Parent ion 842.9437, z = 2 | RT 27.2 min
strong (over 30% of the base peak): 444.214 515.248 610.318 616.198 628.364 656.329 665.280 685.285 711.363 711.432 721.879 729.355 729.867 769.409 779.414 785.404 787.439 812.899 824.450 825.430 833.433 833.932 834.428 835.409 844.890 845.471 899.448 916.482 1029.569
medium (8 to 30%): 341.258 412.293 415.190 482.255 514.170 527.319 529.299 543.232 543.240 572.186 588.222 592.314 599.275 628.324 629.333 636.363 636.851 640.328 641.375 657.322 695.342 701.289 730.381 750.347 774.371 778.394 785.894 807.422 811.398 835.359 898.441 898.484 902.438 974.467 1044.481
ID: LEGDQLLEGKQDALR
Probability correct: 0.90
Modifications: none | Molecular formula: C71H121N21O26 | Theoretical neutral mass: 1683.8792 Da | Precursor error: -3.7 ppm | Matched intensity: 30% | Cleavages seen: 5 of 14
Explained peaks:
787.44 → y7
834.43 → prec-17^2+
1029.57 → y9
833.93 → prec-18^2+
721.88 → y13^2+
916.48 → y8
769.41 → b7
656.33 → b6
515.25 → a5
899.45 → y8-17
543.24 → b5
898.44 → b8
898.48 → y8-18

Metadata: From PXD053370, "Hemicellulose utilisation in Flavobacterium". The material is from Flavobacterium sp. F52. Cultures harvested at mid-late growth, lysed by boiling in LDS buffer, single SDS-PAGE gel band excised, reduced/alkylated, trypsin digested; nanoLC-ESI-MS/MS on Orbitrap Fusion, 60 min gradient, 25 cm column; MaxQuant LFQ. Recorded for this sample: material: whole cells; medium: minimal A medium with glucose. Digest: trypsin. Instrument: Orbitrap Fusion.